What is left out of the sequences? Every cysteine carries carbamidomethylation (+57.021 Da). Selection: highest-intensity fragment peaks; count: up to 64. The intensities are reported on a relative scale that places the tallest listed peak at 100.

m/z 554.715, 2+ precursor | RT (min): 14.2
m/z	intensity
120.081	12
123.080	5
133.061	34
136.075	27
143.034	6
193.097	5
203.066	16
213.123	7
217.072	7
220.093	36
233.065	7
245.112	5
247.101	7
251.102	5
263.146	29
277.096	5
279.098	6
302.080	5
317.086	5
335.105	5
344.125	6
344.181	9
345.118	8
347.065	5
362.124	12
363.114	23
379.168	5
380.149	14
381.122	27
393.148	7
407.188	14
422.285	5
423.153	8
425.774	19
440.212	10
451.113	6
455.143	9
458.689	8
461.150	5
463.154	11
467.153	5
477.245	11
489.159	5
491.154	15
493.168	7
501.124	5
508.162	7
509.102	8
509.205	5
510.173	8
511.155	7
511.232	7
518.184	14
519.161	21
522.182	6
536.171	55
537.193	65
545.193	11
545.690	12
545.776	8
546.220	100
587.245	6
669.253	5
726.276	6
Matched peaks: 120.081 [imm. F] | 133.061 [y1] | 136.075 [imm. Y] | 203.066 [y2-NH3] | 220.093 [y2] | 251.102 [a2] | 279.098 [b2] | 423.153 [y4-NH3] | 522.182 [b4] | 587.245 [y5] | 669.253 [b5] | 726.276 [b6]
Best match: YDNEFGYSN
Confidence in the match: high, 99%
Other contenders: nothing close
Mods: none
Elemental formula: C49H61N11O19
Cleavages seen: 6 of 8
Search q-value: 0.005
Species: Homo sapiens
Measured neutral mass: 1107.415 Da
Residues the ladder does not order: Y1-D2, N3-E4

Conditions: The sample originates from Homo sapiens. Conditions of this sample: strain: A375; material: melanoma cells; extract: MHC class I immunopeptides (mild acid elution); method: Orbitrap Astral, data dependent acquisition. The workflow contained no protease digestion step. Precursor fragmentation: HCD.